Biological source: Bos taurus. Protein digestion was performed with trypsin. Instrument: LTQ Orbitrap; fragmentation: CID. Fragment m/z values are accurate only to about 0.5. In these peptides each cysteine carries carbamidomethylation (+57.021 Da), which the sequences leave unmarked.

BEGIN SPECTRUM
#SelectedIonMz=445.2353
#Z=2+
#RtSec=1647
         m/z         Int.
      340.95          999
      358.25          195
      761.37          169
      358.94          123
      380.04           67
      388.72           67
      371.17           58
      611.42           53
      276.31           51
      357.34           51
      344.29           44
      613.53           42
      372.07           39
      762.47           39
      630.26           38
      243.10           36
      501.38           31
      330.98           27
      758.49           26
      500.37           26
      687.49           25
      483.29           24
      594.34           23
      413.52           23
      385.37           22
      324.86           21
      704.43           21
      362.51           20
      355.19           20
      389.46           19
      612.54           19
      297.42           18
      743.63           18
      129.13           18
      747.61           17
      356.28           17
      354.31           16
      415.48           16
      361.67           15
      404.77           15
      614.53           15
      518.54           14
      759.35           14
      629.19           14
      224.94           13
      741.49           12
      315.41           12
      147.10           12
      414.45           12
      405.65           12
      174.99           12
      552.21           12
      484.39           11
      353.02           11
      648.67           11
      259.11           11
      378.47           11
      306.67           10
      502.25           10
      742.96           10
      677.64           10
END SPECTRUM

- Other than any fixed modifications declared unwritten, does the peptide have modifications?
  No.

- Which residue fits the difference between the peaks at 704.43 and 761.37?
  gap=56.94; residue=glycine (G); residue mass=57.02

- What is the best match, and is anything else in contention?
  1. KGGEKEEL | near certain, 99%

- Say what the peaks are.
  704.43 → y6
761.37 → y7 +G
758.49 → b7
501.38 → y4-NH3
630.26 → y5-NH3
483.29 → b5-NH3
611.42 → b6-H2O
502.25 → y4-NH3 M+1
612.54 → b6-H2O M+1
759.35 → b7 M+1
762.47 → y7 M+1

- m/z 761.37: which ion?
  At m/z 761.37: y7, corresponding to the last 7 residues (GGEKEEL), charge 1+.

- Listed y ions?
  y6 and y7.

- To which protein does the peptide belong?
  Endoplasmic reticulum resident protein 29 (ERP29, P81623), residues 251 to 258.